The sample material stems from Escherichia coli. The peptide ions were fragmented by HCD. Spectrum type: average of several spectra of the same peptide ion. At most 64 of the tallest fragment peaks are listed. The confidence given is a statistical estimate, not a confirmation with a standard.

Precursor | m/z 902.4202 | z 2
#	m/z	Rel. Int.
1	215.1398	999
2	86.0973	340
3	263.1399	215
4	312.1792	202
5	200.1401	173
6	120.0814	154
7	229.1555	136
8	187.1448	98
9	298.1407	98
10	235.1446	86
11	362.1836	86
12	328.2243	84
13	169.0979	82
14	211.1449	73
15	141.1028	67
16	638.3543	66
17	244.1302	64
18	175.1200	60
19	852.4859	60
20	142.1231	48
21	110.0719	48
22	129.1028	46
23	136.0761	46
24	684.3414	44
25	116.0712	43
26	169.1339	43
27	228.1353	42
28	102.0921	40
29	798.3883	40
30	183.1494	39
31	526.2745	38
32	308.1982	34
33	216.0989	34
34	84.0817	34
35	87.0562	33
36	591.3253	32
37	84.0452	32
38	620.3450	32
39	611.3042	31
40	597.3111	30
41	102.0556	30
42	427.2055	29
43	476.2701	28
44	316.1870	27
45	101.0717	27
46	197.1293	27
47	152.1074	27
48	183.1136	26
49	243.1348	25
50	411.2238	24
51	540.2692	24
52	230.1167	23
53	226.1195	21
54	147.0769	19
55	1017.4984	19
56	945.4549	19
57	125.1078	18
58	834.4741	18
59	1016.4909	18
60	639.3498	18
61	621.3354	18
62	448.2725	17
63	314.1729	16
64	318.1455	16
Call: LTPAEM[Oxidation]EAFNSAVDHR (98%)
Modifications: oxidation on M6
Chemical formula: C76H118N22O27S
Theoretical neutral mass: 1802.8257 Da
Matched intensity: 56%
Cleavages seen: 10 of 15
Ions assigned: 84.0452 = E-H2O immonium | 86.0973 = L/I immonium | 87.0562 = N immonium | 102.0556 = E immonium | 110.0719 = H immonium | 120.0814 = F immonium | 141.1028 = PA-CO internal | 169.0979 = PA internal | 175.1200 = y1 | 187.1448 = a2 | 197.1293 = b2-H2O | 215.1398 = b2 | 298.1407 = PAE internal | 312.1792 = y2 | 427.2055 = y3 | 526.2745 = y4 | 597.3111 = y5 | 684.3414 = y6 | 798.3883 = y7 | 945.4549 = y8 | 1016.4909 = y9 | 1017.4984 = y9 iso1